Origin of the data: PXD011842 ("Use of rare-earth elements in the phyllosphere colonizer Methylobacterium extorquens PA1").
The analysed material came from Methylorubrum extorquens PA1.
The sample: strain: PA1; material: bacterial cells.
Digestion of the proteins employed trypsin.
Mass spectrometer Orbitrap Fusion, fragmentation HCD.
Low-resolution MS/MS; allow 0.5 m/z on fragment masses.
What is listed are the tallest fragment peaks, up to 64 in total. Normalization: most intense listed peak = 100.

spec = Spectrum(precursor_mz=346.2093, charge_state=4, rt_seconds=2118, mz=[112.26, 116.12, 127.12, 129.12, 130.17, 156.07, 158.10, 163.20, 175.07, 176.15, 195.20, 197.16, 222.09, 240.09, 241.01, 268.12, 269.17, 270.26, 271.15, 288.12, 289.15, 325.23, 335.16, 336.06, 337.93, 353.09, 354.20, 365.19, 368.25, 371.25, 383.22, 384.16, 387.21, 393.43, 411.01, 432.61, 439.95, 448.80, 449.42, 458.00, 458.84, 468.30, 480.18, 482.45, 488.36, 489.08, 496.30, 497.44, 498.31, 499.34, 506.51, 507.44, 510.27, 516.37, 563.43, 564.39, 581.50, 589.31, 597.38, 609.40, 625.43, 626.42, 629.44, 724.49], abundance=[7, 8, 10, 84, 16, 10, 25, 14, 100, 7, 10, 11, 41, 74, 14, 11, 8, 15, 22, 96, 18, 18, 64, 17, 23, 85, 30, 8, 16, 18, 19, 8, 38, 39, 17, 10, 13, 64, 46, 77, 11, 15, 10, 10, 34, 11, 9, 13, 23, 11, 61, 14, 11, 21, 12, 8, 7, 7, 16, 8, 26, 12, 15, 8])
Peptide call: EKLPERIEVIR 99%
Modifications: none | Elemental formula: C61H108N18O18 | Explained intensity: 39% | Protein match: Pyruvate kinase (pyk, A0A1S1P7P5) | Precursor neutral mass: 1380.808 Da | Order not shown by the fragments: E1-L3
Assigned peaks:
175.07 y(1)+
288.12 y(2)+
387.21 y(3)+
516.37 y(4)+
629.44 y(5)+
393.43 y(6)++
458.00 y(7)++
506.51 y(8)++
371.25 b(3)+
468.30 b(4)+
597.38 b(5)+
271.15 y(2)-NH3+
240.09 b(2)-H2O+
498.31 b(8)++ or y(4)-H2O+